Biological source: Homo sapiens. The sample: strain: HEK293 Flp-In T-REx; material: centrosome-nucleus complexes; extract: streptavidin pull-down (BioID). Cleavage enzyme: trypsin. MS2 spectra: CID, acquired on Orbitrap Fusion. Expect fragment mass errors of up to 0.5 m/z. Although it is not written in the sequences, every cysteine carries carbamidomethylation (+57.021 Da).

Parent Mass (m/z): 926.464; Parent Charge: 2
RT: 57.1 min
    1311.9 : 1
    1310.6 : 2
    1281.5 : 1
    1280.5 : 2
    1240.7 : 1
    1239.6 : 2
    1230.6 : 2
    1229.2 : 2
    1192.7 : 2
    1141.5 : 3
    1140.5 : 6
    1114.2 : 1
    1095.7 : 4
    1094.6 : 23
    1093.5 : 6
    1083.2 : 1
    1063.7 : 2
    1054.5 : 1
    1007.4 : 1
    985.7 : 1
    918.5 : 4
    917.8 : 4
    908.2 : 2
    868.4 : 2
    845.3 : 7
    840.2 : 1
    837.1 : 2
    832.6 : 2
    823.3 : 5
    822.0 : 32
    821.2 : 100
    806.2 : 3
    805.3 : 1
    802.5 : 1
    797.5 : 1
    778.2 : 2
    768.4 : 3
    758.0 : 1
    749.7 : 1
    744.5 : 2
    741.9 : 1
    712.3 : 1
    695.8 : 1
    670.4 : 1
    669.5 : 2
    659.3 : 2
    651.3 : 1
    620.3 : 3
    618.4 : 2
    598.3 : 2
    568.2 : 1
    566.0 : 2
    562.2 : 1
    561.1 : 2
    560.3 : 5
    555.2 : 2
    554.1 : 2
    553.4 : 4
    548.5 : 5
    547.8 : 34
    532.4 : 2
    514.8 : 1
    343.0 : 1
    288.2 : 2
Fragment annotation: y2 +LR at 288.2 | y5 +HED at 669.5 | y6 +V at 768.4 | y10 at 1140.5 | y11 +V at 1239.6 | y11^2 at 620.3 | y10 iso1 at 1141.5 | y11 iso1 at 1240.7
Top hit: LENANAVSEGVVHEDLR, probability 90%
Modifications: none
Explained intensity: 7%
Protein's organism: Homo sapiens
Neutral mass: 1850.913 Da
Cleavage: one end was not made by the enzyme
Order not fixed by the main ion series: L1-A6, S8-V11, H13-D15, L16-R17